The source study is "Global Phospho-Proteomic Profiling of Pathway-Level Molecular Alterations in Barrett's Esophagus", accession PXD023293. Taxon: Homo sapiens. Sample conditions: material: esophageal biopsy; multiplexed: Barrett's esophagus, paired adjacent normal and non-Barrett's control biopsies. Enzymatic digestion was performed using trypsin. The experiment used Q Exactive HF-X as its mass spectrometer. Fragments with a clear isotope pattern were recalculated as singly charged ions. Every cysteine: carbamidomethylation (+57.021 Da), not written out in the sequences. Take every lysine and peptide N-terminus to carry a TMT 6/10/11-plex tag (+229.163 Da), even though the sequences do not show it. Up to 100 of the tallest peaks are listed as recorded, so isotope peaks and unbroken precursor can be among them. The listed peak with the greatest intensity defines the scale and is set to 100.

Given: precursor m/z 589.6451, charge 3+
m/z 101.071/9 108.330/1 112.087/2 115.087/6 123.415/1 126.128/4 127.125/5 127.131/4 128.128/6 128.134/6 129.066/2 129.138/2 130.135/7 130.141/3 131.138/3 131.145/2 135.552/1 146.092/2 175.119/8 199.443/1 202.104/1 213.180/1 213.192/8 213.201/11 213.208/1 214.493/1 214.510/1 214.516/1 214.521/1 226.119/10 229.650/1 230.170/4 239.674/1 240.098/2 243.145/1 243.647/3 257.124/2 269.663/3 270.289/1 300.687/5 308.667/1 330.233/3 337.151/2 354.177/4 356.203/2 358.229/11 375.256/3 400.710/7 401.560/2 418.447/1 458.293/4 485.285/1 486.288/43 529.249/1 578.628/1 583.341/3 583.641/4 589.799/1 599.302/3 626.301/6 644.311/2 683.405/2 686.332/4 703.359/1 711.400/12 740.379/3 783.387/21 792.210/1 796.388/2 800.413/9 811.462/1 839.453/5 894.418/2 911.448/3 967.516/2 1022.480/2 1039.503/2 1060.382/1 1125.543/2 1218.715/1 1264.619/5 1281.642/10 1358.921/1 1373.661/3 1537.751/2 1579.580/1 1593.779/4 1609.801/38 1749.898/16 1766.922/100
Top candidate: QQPQQQPSGNNRR (almost certain, 99%)
Mods: only the fixed ones
Molecular formula: C68[13C]4H120N27[15N]O24
Mass error: -0.0 ppm
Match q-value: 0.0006
Source protein: Nucleoporin NUP42 (NUP42, O15504)
Location: 33-45
Identified fragments: imm(Q) at 101.071 | imm(R-NH3) at 112.087 | tag reporter at 126.128 | tag reporter at 127.125 | tag reporter at 127.131 | tag reporter at 128.128 | tag reporter at 128.134 | tag reporter at 129.138 | tag reporter at 130.135 | tag reporter at 130.141 | tag reporter at 131.138 | tag reporter at 131.145 | y1 at 175.119 | intact tag at 230.170 | y5 2+ at 308.667 | a1 at 330.233 | int. QPQ at 354.177 | b1 at 358.229 | y7 2+ at 400.710 | a2 at 458.293 | b2 at 486.288 | b3 at 583.341 | prec-H2O 3+ at 583.641 | y5-NH3 at 599.302 | int. PSGNNR at 626.301 | a4 at 683.405 | y6-NH3 at 686.332 | y6 at 703.359 | b4 at 711.400 | y7-NH3 at 783.387 | y7 at 800.413 | a5 at 811.462 | b5 at 839.453 | y8-NH3 at 911.448 | b6 at 967.516 | y9-NH3 at 1039.503 | y11-NH3 at 1264.619 | y11 at 1281.642 | prec at 1766.922